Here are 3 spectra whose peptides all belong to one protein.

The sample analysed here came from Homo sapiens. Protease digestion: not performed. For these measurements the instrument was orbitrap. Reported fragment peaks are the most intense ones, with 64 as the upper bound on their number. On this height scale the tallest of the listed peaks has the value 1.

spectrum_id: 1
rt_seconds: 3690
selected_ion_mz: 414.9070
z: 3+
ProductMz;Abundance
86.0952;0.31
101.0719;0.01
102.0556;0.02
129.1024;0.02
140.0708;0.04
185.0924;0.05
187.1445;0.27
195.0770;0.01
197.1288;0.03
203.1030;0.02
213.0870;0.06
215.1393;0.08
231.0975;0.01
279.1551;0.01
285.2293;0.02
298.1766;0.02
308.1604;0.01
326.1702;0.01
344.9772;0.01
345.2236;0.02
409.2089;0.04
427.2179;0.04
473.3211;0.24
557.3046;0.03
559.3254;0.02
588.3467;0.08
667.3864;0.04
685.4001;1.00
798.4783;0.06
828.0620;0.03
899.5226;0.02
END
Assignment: ETITIPDLRGK 99%
Interpreted peaks: 473.32 [y4], 588.35 [y5], 685.40 [y6], 798.48 [y7], 899.52 [y8], 231.10 [b2], 129.10 [y1-H2O], 667.39 [y6-H2O], 213.09 [b2-H2O], 326.17 [b3-H2O], 427.22 [b4-H2O], 102.06 [a1], 203.10 [a2], 187.14 [TI-CO internal], 197.13 [TI-H2O internal], 215.14 [TI internal], 86.10 [imm. L/I]

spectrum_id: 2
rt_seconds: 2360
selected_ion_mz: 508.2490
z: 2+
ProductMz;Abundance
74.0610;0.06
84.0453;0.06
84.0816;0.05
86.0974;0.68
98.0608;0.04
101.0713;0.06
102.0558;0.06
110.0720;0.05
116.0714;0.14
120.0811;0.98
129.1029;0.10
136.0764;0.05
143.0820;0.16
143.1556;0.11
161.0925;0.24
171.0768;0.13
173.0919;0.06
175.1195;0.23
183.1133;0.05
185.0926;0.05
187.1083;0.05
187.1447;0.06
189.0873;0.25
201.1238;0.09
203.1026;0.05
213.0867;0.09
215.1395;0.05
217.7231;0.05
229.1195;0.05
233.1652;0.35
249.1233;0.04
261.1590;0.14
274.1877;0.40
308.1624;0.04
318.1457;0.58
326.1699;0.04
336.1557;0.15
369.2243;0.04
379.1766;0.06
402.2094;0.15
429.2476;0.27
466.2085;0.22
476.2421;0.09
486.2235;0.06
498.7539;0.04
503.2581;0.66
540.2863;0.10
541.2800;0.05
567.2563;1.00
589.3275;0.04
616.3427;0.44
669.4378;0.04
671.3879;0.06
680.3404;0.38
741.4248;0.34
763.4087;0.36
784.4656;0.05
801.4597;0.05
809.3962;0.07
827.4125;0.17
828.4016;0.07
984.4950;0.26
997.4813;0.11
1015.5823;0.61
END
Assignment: STFITSGM[Oxidation]R 99%
Interpreted peaks: 175.12 [y1], 379.18 [y3], 466.21 [y4], 567.26 [y5], 680.34 [y6], 827.41 [y7], 189.09 [b2], 336.16 [b3], 402.21 [y4-CH4SO], 503.26 [y5-CH4SO], 616.34 [y6-CH4SO], 763.41 [y7-CH4SO], 809.40 [y7-H2O], 171.08 [b2-H2O], 318.15 [b3-H2O], 161.09 [a2], 308.16 [a3], 187.14 [IT-CO internal], 215.14 [IT internal], 233.17 [FI-CO internal], 249.12 [TF internal], 261.16 [FI internal], 74.06 [imm. T], 86.10 [imm. L/I], 120.08 [imm. F]

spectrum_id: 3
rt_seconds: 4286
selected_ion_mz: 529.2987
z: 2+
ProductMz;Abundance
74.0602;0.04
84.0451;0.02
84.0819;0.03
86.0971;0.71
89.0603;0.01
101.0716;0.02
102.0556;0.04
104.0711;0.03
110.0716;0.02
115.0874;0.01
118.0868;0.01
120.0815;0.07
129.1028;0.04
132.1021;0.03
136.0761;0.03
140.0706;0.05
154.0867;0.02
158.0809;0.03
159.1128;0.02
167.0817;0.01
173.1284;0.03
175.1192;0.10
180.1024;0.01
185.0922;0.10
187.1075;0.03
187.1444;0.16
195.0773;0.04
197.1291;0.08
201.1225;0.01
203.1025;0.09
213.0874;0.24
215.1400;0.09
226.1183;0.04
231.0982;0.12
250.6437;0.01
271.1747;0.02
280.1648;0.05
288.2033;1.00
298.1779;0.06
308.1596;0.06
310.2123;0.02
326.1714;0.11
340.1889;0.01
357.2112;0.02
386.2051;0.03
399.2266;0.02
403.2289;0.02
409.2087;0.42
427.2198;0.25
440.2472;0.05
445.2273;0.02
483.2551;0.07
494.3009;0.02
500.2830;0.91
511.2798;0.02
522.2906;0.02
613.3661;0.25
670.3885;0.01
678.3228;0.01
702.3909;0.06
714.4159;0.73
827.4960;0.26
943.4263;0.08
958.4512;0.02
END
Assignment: ETITIPDLR 99%
Interpreted peaks: 175.12 [y1], 288.20 [y2], 403.23 [y3], 500.28 [y4], 250.64 [y4^2], 613.37 [y5], 714.42 [y6], 827.50 [y7], 231.10 [b2], 445.23 [b4], 271.17 [y2-NH3], 386.21 [y3-NH3], 483.26 [y4-NH3], 298.18 [y5-H2O^2], 213.09 [b2-H2O], 326.17 [b3-H2O], 427.22 [b4-H2O], 102.06 [a1], 203.10 [a2], 187.14 [TI-CO internal], 197.13 [TI-H2O internal], 215.14 [TI internal], 74.06 [imm. T], 84.05 [imm. E-H2O], 86.10 [imm. L/I]

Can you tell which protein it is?
Phospholipid transfer protein (PLTP, P55058).

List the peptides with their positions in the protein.
ETITIPDLR (47-55), ETITIPDLRGK (47-57), STFITSGMR (169-177).

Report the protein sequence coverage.
In residues: 20 of 493, or 4%.